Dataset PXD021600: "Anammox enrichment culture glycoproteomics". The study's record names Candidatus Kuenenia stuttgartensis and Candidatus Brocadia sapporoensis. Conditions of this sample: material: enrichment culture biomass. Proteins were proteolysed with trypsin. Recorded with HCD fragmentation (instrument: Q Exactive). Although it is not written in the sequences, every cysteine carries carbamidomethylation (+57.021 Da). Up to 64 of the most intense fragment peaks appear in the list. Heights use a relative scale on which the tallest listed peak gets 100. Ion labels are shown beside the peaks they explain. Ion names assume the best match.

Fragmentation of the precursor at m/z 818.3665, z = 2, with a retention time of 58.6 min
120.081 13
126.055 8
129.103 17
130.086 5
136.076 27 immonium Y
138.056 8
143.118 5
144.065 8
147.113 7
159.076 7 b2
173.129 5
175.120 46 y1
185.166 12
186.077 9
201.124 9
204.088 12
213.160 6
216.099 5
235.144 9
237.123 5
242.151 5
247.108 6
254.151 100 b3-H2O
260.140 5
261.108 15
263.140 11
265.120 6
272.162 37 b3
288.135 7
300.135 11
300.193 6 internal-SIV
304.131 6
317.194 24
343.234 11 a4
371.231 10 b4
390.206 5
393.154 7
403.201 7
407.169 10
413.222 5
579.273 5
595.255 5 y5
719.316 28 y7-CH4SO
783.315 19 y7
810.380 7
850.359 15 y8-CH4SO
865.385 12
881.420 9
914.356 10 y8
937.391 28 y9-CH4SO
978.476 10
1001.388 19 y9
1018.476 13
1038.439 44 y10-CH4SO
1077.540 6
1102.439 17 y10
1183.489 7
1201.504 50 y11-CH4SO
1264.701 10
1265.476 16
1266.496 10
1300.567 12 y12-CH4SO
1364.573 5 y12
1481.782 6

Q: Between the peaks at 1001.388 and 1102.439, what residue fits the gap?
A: The separation is 101.051, consistent with threonine (T) at residue mass 101.048.

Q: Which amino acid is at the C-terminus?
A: Arginine [R].

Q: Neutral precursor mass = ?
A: From (m/z − 1.00728) × 2 we get 1634.718 Da.

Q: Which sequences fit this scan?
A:
1) ASIVYTSMGMSM(ox)ADR - 95%
2) ASIVYTSMGM(ox)SMADR - 5%
The site of the modification is ambiguous.

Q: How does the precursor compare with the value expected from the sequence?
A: Using the theoretical m/z of 818.3624, one obtains an error of +5.0 ppm.

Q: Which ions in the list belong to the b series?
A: b2, b3 and b4.

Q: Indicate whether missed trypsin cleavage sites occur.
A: Missed sites: 0.

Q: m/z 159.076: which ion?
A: You are looking at b2 at m/z 159.076, which corresponds to the first 2 residues (AS), charge 1+.